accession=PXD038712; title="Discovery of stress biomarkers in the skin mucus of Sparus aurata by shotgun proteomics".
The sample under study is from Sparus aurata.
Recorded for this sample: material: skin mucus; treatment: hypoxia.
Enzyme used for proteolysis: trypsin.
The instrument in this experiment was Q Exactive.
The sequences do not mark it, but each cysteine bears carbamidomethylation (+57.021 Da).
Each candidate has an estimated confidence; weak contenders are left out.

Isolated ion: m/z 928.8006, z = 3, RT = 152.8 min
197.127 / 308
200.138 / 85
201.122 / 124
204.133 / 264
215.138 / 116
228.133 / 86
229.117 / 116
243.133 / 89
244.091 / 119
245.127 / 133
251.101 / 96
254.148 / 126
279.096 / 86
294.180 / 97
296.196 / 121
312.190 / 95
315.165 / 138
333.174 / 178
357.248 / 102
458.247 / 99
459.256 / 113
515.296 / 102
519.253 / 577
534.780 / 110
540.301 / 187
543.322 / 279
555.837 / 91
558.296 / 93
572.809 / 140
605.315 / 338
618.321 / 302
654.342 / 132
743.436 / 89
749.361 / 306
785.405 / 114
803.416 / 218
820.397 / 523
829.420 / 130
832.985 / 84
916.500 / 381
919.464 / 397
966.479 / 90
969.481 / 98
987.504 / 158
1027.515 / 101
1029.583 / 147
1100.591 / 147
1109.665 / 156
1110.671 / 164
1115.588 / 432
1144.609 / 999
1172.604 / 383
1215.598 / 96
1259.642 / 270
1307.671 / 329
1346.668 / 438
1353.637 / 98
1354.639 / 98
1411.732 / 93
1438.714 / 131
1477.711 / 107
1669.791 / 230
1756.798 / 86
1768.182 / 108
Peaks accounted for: y2 +GK at 204.133, y3 +E at 333.174, y4 +W at 519.253, y5 +V at 618.321, y6 +M at 749.361, y7 +A at 820.397, y8 +V at 919.464, y10 +PV at 1115.588, y10^2 at 558.296, y11 +G at 1172.604, y12 +S at 1259.642, y13 +S at 1346.668, y14 +M at 1477.711, b4 at 458.247, b5 +F at 605.315, b7 +PT at 803.416, b8 +L at 916.500, b9 +I at 1029.583, b9^2 at 515.296, b10 +D at 1144.609, b10^2 at 572.809, b11 +Y at 1307.671, b11^2 at 654.342, b12 +M at 1438.714, b15 +SSG at 1669.791, y3-H2O at 315.165, b7-H2O at 785.405, int PV at 197.127, int ID-CO at 201.122, int TL at 215.138, int ID at 229.117, int PF at 245.127, int DY-CO at 251.101, int GPV at 254.148, int DY at 279.096, int PTL-H2O at 294.180, int PVV at 296.196, int PTL at 312.190, int FPTL at 459.256, int PTLID at 540.301
Peptide call: GRPFFPTLIDYMSSGPVVAMVWEGK
Est. probability: 99%
PTMs: none
Molecular formula: C130H194N30O34S2
Precursor error: -0.6 ppm
Intensity explained: 77%
Bonds covered: 18 of 24
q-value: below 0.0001
Protein match: Nucleoside diphosphate kinase (LOC115571334, A0A671VSM6)
Residues: 80-104
Species: Sparus aurata
Order taken from the database: G1-F4, P6-T7, P16-V17, G24-K25